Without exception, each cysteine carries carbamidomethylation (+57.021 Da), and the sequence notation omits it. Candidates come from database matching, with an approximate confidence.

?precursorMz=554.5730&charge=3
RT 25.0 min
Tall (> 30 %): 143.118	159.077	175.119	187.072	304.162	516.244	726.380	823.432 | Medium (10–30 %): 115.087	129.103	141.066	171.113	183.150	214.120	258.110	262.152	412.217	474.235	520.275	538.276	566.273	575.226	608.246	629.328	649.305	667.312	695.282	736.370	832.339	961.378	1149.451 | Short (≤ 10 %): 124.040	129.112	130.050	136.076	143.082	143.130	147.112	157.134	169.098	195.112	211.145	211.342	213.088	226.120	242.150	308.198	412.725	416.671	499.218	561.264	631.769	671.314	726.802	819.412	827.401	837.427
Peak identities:
- 175.119: y1 +R
- 304.162: y2 +E
- 608.246: y5 +SCG
- 695.282: y6 +S
- 832.339: y7 +H
- 416.671: y7^2
- 961.378: y8 +E
- 1149.451: y10 +GM
- 575.226: y10^2
- 631.769: y11^2 +L
- 187.072: b2 +GE
- 258.110: b3 +A
- 159.077: a2
- 214.120: internal AAA
- 242.150: internal ALG
- 129.112: immonium R
Hits:
* GEAAALGMEHSSCGER [high, 99%]
Precursor mass error: +2.3 ppm; Matched intensity: 40%; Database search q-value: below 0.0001; Source protein: Putative transmembrane protein (BN1205_045810, B9QFL1); Residues: 354-369; Taxon: Toxoplasma gondii
Further peaks fit a co-eluting peptide: AVGGKGEHTPPLPDER (3+, m/z 553.95): b2 171.113, y4 516.244, y5 629.328, y6 726.380, y7 823.432, b9 837.427

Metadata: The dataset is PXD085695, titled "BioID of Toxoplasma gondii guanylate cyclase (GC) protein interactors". Material from Toxoplasma gondii RH was analysed. The sample: strain: RH; material: tachyzoites (purified from human foreskin fibroblasts); treatment: biotin 160 µM; time: 18 h; medium: D10 medium on human foreskin fibroblasts; extract: streptavidin pull-down of biotinylated proteins, on-bead trypsin digest. Digest: trypsin. The experiment used Q Exactive as its mass spectrometer.